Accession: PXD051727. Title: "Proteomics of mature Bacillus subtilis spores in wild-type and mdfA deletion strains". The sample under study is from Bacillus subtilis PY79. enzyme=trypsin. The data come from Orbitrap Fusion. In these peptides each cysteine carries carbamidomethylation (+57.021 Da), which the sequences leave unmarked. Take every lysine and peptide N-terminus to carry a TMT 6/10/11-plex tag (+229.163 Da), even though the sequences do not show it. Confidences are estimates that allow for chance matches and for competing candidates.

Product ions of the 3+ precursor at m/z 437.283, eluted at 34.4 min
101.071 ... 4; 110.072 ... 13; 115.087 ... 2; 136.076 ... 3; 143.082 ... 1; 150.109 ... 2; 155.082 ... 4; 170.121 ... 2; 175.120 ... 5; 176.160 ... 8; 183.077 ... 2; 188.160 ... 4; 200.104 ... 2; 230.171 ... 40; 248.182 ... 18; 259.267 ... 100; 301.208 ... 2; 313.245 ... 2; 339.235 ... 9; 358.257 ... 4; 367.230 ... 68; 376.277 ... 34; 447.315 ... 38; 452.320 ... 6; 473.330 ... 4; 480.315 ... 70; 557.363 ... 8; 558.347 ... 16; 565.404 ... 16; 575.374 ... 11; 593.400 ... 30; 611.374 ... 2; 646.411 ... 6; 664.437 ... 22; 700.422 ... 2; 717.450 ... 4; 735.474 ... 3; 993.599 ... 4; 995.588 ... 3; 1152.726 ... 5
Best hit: HLLAAQAK (0.99)
Elemental formula: C54[13C]8H106N14[15N]2O14
Calculated monoisotopic mass: 1308.8284 Da
Backbone bonds with an ion: 7 of 7
Protein match: Uncharacterized ABC transporter ATP-binding protein YfmR (yfmR, O06476)
Protein's organism: Bacillus subtilis
Interpreted peaks: 101.071 is imm(Q), 110.072 is imm(H), 115.087 is internal AA-28, 143.082 is internal AA, 200.104 is internal AQ, 230.171 is cleaved tag, 339.235 is a1, 367.230 is b1, 376.277 is y1, 447.315 is y2, 452.320 is a2, 480.315 is b2, 557.363 is y3-18, 558.347 is y3-17, 565.404 is a3, 575.374 is y3, 593.400 is b3, 646.411 is y4, 664.437 is b4, 700.422 is y5-17, 717.450 is y5, 735.474 is b5